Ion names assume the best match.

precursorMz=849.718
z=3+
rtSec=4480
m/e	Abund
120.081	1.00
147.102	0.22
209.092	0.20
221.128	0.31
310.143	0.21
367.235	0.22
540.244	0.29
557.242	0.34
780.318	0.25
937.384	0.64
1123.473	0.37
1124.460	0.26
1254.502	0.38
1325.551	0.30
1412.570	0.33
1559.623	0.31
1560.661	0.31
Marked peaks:
557.24 → y4
937.38 → y7 +NEH
1123.47 → y8 +W
1254.50 → y9 +M
1325.55 → y10 +A
1412.57 → y11 +S
1559.62 → y12 +F
780.32 → y12++
209.09 → b2-H2O
310.14 → b3-H2O
120.08 → imm. F
Suggested sequence: EPTFTELGIFSAMWNEHC[Carbamidomethyl]SYK [0.90]
Molecular formula: C115H163N27O35S2 | Bond coverage: 7 of 20 | Protein: Phosphoribosylformylglycinamidine synthase subunit PurL (purL, Q57DR8) | Position in protein: 34-54 | Protein's organism: Brucella abortus | Observed mass: 2546.132 Da

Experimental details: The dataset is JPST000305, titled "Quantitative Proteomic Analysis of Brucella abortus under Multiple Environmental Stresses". Source organism: Brucella abortus. Conditions of this sample: strain: 104-M; material: cells. Proteolysis was carried out with trypsin. Instrument: Q Exactive.